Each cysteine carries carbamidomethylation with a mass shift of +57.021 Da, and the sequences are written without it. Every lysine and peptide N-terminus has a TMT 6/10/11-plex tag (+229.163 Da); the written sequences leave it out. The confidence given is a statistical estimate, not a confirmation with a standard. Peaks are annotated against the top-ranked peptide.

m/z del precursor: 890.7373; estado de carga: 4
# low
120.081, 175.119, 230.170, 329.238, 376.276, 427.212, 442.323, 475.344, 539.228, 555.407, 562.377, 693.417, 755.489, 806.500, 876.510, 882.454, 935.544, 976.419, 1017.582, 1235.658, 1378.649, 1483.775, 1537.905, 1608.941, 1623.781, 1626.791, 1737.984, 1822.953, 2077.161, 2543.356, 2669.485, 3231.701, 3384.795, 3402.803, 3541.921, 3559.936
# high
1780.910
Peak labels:
y1 +R	175.119
y5	876.510
y8 +PFD	1235.658
y10 +TF	1483.775
y13 +PLE	1822.953
y17	2543.356
y23	3231.701
b1 +V	329.238
b2 +I	442.323
b3 +L	555.407
b5 +AE	755.489
b7 +FD	1017.582
b9 +YK	1537.905
b10 +A	1608.941
b11 +E	1737.984
b14 +PLE	2077.161
parent	3559.936
Imm-F	120.081
cleaved tag	230.170
Candidate: VILAEFDYKAEPLETFPFDQSKER
Certainty: 0.99
Next best: nothing close
Chemical formula: C157[13C]12H258N33[15N]3O47 | Theoretical neutral mass: 3558.9219 Da | Explained intensity: 29% | Source protein: Sulfide:quinone oxidoreductase, mitochondrial (SQOR, Q9Y6N5) | Protein positions: 388-411 | Neutral mass: 3558.920 Da

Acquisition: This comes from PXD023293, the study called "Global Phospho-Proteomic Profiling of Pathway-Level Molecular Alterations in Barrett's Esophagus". Species of origin: Homo sapiens. Digestion of the proteins employed trypsin. Data acquired on Q Exactive HF-X. Processing: isotope clusters collapsed and converted to charge 1; other peaks left as measured.